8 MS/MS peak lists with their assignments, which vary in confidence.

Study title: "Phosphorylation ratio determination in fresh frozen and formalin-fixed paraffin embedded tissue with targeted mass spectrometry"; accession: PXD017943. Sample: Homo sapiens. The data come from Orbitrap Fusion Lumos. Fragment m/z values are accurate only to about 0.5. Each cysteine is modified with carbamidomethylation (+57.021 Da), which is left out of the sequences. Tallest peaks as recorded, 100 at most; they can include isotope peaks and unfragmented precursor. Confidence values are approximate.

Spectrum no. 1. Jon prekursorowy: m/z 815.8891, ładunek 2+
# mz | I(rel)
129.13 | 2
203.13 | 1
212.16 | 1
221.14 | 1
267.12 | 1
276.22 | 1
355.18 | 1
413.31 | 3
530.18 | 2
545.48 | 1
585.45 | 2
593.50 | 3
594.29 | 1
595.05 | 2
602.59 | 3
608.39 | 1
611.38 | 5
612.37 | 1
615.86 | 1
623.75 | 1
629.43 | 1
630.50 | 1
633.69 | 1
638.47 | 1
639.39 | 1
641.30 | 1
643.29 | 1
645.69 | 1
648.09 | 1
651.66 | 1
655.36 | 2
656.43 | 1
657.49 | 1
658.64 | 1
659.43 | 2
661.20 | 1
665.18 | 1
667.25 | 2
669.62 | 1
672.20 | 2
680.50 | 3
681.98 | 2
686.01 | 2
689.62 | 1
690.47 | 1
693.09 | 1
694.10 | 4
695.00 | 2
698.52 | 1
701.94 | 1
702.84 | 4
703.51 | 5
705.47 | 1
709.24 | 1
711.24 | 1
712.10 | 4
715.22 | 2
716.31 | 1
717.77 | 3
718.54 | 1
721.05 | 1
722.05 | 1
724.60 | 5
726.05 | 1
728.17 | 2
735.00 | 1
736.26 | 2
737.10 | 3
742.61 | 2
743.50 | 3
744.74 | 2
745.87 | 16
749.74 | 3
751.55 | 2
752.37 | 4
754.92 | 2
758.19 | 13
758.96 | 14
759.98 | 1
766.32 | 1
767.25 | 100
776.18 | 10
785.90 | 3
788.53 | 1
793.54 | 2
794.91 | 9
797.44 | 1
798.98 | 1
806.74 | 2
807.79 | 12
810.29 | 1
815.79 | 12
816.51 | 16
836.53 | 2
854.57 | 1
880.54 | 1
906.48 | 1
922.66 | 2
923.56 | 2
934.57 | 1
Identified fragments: 413.31: y3+, 611.38: y5+, 129.13: y1-H2O+, 602.59: y10-H3PO4++, 922.66: b8-H3PO4+, 694.10: b12-H3PO4++, 767.25: parent-H3PO4++, 807.79: parent-NH3++, 612.37: y5+ isotope
Candidate sequences: {"ISENPRRS[Phospho]PTHEK": 0.95}
PTMs: phosphorylation on S8; Mass error: +0.7 ppm; Bond coverage: 2 of 12

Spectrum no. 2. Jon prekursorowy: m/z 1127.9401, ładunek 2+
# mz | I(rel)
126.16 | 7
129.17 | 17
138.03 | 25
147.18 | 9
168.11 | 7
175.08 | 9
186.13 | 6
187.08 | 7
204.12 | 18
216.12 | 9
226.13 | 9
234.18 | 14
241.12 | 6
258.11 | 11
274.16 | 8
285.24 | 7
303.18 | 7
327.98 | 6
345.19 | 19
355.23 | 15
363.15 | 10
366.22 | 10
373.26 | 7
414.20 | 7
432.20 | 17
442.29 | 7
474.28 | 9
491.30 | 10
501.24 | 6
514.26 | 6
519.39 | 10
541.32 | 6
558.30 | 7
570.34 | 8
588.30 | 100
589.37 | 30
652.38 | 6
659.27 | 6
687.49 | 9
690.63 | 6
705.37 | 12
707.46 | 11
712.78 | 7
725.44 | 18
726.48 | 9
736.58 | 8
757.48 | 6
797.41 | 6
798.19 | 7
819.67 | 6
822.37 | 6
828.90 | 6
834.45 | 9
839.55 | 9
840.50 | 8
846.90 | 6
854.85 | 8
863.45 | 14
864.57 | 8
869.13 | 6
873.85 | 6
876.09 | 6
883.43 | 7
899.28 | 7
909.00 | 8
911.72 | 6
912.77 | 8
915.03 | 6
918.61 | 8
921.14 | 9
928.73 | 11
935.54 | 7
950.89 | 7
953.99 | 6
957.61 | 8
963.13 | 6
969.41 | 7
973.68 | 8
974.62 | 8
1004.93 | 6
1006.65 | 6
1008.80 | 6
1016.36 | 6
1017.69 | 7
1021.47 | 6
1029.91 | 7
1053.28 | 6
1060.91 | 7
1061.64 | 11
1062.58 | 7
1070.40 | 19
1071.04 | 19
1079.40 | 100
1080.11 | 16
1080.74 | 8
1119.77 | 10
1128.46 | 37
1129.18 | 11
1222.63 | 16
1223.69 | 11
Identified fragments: 147.18: y1+, 234.18: y2+, 363.15: y3+, 491.30: y4+, 588.30: y5+, 725.44: y6+, 839.55: y7+, 175.08: b2+, 303.18: b3+, 432.20: b4+, 705.37: b7+, 129.17: y1-H2O+, 216.12: y2-H2O+, 345.19: y3-H2O+, 474.28: y4-NH3+, 570.34: y5-H2O+, 707.46: y6-H2O+, 822.37: y7-NH3+, 1222.63: y11-H3PO4+, 863.45: y16-H3PO4++, 285.24: b3-H2O+, 414.20: b4-H2O+, 501.24: b5-H2O+, 558.30: b6-H2O+, 834.45: b8+ or b15++, 1079.40: parent-H3PO4++, 589.37: y5+ isotope, 726.48: y6+ isotope, 1223.69: y11-H3PO4+ isotope
Candidate sequences: {"SSQESGEETGS[Phospho]QENHPQESK": 0.85, "SSQESGEET[Phospho]GSQENHPQESK": 0.10}
PTMs: phosphorylation on S11; Mass error: -0.1 ppm; Bond coverage: 11 of 19

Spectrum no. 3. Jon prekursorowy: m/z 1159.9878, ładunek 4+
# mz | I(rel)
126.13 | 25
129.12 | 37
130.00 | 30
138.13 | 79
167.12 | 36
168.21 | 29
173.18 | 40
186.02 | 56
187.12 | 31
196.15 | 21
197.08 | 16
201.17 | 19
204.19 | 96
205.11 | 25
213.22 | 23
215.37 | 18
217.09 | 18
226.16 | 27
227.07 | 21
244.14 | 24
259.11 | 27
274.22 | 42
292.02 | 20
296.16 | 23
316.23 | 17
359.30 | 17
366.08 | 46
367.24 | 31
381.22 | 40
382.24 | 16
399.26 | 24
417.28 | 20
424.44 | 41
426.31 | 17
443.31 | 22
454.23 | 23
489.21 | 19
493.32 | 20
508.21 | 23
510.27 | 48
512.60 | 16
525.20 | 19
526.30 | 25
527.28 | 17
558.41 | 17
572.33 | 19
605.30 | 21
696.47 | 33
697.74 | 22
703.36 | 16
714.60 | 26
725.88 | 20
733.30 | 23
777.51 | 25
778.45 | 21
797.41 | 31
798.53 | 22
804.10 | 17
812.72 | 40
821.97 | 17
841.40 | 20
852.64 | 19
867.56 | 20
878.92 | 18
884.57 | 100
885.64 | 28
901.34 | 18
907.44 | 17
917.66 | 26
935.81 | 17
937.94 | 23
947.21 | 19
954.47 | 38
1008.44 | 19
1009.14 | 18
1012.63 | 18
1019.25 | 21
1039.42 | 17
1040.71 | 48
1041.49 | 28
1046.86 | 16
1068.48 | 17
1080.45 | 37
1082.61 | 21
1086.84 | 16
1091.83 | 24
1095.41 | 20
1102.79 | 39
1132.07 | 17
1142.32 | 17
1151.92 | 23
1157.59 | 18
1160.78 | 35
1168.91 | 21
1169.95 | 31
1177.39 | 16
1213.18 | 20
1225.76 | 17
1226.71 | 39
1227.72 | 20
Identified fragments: no ion series assigned
Candidate sequences: no reliable match

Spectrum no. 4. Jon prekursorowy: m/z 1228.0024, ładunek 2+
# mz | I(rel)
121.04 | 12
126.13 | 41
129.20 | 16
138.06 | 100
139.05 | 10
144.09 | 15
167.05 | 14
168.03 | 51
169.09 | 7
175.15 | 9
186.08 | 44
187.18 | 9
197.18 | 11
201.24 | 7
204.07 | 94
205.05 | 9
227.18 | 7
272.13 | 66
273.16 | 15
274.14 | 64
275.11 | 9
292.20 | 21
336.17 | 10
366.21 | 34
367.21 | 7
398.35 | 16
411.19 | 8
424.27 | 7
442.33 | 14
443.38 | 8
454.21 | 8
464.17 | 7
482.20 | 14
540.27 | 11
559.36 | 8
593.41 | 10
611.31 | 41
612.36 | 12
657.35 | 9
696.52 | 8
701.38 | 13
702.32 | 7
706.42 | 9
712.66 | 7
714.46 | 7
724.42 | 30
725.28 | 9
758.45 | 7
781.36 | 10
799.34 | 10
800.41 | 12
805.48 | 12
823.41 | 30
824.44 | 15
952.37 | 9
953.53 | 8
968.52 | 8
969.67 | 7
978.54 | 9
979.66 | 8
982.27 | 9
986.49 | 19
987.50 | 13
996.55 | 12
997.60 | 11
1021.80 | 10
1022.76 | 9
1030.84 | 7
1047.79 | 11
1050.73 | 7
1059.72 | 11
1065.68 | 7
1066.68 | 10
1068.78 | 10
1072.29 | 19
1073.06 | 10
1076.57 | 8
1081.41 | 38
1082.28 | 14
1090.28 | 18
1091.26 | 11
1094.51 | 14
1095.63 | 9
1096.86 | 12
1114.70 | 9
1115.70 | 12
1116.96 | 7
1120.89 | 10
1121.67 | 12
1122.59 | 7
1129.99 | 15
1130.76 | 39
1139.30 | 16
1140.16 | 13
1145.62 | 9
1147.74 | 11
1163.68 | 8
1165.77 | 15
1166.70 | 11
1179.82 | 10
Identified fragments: 175.15: y1+, 272.13: y2+, 540.27: y4+, 799.34: y7+, 1094.51: y10+, 411.19: b4+, 482.20: b5+, 611.31: b6+, 724.42: b7+, 823.41: b8+, 442.33: y4-H3PO4+, 701.38: y7-H3PO4+, 781.36: y7-H2O+, 800.41: y8-H3PO4+, 996.55: y10-H3PO4+, 1163.68: y11-H3PO4+, 336.17: b3-H2O+, 464.17: b5-H2O+, 593.41: b6-H2O+, 706.42: b7-H2O+, 805.48: b8-H2O+, 454.21: a5+, 696.52: a7+, 612.36: b6+ isotope, 702.32: y7-H3PO4+ isotope, 725.28: b7+ isotope, 824.44: b8+ isotope, 1095.63: y10+ isotope
Candidate sequences: {"TDHGAEIVY[Phospho]KS[Phospho]PVVSGDTS[Phospho]PR": 0.90, "TDHGAEIVYKS[Phospho]PVVS[Phospho]GDTS[Phospho]PR": 0.05}
PTMs: phosphorylation on Y9, phosphorylation on S11 and phosphorylation on S19; Mass error: -0.2 ppm; Bond coverage: 10 of 20

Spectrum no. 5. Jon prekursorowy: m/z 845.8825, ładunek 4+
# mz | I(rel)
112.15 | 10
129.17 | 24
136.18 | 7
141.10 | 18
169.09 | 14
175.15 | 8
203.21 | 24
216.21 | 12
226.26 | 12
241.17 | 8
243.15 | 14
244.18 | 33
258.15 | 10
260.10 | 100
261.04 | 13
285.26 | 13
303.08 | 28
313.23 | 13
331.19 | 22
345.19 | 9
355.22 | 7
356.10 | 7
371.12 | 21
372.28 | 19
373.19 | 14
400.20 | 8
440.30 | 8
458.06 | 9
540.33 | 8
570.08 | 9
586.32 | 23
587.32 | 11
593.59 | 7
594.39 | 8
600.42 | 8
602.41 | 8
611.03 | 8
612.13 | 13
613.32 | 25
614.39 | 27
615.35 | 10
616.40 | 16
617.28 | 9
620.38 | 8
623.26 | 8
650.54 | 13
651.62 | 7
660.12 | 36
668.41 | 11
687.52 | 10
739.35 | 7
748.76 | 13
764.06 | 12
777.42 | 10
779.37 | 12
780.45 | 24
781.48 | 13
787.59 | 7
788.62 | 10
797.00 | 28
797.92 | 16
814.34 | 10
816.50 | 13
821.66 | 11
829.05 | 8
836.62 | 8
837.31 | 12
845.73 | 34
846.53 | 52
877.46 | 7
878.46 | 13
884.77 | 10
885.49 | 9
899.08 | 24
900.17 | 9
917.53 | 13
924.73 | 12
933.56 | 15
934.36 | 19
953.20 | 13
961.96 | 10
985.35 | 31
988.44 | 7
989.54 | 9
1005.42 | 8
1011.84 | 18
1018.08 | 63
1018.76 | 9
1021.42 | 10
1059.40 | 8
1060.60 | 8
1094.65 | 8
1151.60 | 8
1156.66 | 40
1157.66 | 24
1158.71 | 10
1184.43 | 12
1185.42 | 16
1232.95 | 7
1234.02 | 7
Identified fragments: 244.18: y2+, 345.19: y3+, 616.40: y6+, 816.50: y8+, 917.53: y9+, 988.44: y10+, 1059.40: y11+, 1156.66: y12+, 933.56: y18++, 985.35: y30+++, 203.21: b2+, 260.10: b3+, 331.19: b4+, 586.32: b7+, 129.17: y1-H2O+, 226.26: y2-H2O+, 620.38: y13-H3PO4++, 313.23: b4-H2O+, 1234.02: b27-H3PO4++, 175.15: a2+, 687.52: y7+ or b15++, 1184.43: y25-H3PO4++ or y24++, 821.66: parent-H3PO4++++, 587.32: b7+ isotope
Candidate sequences: {"SDGAPASDSKPGSSEAAPSSKET[Phospho]PAATEAPSSTPK": 0.95}
PTMs: phosphorylation on T23; Mass error: +2.0 ppm; Bond coverage: 14 of 34

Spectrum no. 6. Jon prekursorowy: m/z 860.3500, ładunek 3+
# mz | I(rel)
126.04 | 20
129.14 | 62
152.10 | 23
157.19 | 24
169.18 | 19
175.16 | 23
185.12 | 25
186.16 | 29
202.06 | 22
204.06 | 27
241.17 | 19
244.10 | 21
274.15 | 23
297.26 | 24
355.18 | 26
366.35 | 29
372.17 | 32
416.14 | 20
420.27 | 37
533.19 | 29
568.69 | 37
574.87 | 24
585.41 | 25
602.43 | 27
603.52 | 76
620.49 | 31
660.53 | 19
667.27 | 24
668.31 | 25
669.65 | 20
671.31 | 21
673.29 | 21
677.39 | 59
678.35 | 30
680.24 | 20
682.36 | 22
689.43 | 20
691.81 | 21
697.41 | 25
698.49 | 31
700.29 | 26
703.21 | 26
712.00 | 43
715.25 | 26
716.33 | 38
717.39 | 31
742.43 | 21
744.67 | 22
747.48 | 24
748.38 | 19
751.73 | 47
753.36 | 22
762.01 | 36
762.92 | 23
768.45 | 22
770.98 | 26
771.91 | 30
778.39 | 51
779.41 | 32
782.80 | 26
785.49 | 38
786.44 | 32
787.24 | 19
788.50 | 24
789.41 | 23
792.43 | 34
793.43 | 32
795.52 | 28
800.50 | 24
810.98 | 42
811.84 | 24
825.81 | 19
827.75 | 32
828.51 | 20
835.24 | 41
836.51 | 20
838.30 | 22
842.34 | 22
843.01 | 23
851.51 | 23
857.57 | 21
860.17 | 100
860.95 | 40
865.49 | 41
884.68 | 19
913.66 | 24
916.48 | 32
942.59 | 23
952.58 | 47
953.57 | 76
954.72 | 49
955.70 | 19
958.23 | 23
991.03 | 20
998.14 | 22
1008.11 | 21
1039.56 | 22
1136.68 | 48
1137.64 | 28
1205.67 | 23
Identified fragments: 175.16: y1+, 420.27: y4+, 620.49: y6+, 677.39: y7+, 778.39: y8+, 865.49: y9+, 952.58: y10+, 1039.56: y11+, 1136.68: y12+, 568.69: y12++, 716.33: y14++, 800.50: y16++, 991.03: y19++, 202.06: b2+, 700.29: b6+, 770.98: b13++, 157.19: y1-H2O+, 244.10: y2-H2O+, 372.17: b4-H3PO4+, 673.29: b12-H3PO4++, 751.73: y15++ or y16-H3PO4++, 827.75: parent-H3PO4+++, 678.35: y7+ isotope, 779.41: y8+ isotope, 1137.64: y12+ isotope
Candidate sequences: {"SNST[Phospho]ETLS[Phospho]PAKS[Phospho]PSSSTGSIASSR": 0.45, "SNS[Phospho]TETLS[Phospho]PAKS[Phospho]PSSSTGSIASSR": 0.30, "S[Phospho]NSTETLS[Phospho]PAKS[Phospho]PSSSTGSIASSR": 0.15}

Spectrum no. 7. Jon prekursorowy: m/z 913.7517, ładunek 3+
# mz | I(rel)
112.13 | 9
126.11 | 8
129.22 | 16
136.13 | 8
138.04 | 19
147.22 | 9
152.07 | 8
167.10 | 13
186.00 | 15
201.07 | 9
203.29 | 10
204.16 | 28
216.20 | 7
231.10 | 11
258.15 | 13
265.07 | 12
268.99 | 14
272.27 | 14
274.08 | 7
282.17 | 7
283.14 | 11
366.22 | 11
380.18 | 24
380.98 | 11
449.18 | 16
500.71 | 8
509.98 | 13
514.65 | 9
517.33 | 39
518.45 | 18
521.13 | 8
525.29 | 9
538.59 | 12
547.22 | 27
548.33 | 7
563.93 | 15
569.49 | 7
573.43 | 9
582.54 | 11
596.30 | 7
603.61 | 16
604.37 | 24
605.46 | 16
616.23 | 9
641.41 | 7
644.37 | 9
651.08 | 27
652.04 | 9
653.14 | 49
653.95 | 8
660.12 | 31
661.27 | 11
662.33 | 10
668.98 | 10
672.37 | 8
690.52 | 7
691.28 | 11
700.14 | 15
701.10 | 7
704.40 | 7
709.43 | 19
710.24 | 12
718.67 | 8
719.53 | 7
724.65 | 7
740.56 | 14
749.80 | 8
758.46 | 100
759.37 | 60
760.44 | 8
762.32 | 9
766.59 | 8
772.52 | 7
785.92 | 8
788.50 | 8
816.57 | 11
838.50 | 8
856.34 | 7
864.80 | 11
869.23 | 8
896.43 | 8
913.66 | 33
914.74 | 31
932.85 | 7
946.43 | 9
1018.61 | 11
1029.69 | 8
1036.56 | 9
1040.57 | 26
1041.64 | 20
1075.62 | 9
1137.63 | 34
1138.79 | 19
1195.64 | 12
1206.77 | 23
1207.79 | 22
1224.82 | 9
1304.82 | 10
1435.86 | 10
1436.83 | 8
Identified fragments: 147.22: y1+, 517.33: y5+, 604.37: y6+, 758.46: y8+, 1040.57: y11+, 653.14: y13++, 282.17: b3+, 1018.61: b11+, 509.98: b11++, 1075.62: b12+, 538.59: b12++, 668.98: b15++, 718.67: b16++, 216.20: y2-H2O+, 660.12: b15-H2O++, 644.37: b7-H2O+ or y7-NH3+, 709.43: b16-H2O++ or b24-H3PO4+++, 518.45: y5+ isotope, 1041.64: y11+ isotope
Candidate sequences: {"GSHVHSGPTSAGSSSVPS[Phospho]PGQPGSPSVSK": 0.80, "GSHVHSGPTSAGS[Phospho]SSVPSPGQPGSPSVSK": 0.05}

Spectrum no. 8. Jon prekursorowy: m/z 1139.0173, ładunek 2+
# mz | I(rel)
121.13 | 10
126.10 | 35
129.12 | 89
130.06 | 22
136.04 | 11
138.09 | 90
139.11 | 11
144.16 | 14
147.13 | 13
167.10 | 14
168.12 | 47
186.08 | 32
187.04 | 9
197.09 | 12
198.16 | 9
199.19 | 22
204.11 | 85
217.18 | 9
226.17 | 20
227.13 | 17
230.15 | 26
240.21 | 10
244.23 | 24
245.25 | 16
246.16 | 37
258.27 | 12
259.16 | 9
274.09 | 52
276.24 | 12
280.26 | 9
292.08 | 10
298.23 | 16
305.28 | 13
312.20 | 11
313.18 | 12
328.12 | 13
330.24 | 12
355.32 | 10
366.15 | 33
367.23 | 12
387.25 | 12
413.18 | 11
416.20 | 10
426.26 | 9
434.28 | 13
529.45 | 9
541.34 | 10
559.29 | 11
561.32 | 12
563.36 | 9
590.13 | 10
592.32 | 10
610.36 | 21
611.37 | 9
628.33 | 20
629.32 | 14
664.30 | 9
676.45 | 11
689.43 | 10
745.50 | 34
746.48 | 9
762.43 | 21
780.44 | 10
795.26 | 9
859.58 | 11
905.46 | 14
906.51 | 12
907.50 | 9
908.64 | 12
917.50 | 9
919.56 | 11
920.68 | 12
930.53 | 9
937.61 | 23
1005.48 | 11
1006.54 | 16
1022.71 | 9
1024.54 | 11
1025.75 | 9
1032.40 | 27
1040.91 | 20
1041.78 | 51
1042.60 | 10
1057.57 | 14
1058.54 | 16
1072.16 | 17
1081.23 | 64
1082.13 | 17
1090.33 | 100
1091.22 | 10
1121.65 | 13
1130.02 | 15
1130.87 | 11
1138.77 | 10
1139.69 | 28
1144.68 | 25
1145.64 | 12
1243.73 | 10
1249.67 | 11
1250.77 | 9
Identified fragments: 147.13: y1+, 305.28: y3+, 434.28: y4+, 563.36: y5+, 676.45: y6+, 1058.54: y9+, 330.24: b3+, 559.29: b5+, 129.12: y1-H2O+, 230.15: y2-H2O+, 416.20: y4-H2O+, 745.50: y7-H3PO4+, 1057.57: y10-H3PO4+, 1144.68: y11-H3PO4+, 1243.73: y12-H3PO4+, 312.20: b3-H2O+, 413.18: b4-H2O+, 541.34: b5-H2O+, 628.33: b6-H3PO4+, 937.61: b9-H3PO4+, 1024.54: b10-H3PO4+, 1121.65: b11-H3PO4+, 795.26: a7+, 1090.33: parent-H3PO4++, 1130.02: parent-H2O++, 746.48: y7-H3PO4+ isotope, 1145.64: y11-H3PO4+ isotope
Candidate sequences: {"EAETKS[Phospho]PLVSPSKS[Phospho]LEEGTK": 0.80, "EAETKS[Phospho]PLVSPS[Phospho]KSLEEGTK": 0.15}